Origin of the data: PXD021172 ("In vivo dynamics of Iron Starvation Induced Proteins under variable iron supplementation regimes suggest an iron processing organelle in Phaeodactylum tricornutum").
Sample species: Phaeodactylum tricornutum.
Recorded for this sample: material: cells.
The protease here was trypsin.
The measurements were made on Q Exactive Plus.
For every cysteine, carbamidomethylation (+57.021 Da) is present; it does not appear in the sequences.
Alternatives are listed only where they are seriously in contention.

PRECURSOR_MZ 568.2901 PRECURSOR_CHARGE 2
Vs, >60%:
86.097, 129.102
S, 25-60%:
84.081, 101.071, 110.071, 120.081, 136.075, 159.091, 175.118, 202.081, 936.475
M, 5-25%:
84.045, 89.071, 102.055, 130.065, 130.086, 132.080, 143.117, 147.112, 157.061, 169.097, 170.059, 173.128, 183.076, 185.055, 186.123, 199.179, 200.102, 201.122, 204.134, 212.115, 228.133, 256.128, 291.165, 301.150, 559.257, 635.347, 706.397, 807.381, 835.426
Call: AQTEAAEFIR
Confidence in the match: 99%
Error: -1.1 ppm
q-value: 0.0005
From protein: ABC1 atypical kinase-like domain-containing protein (PHATRDRAFT_bd474, B7S438)
Location: 62-71
Taxon: Phaeodactylum tricornutum
Neutral mass: 1134.566 Da
Fragment ions: 84.05 (imm(E-H2O)) | 86.10 (imm(L/I)) | 101.07 (imm(Q)) | 102.06 (imm(E)) | 120.08 (imm(F)) | 175.12 (y1) | 183.08 (b2-NH3) | 200.10 (b2) | 301.15 (b3) | 635.35 (y5) | 835.43 (y7) | 936.48 (y8)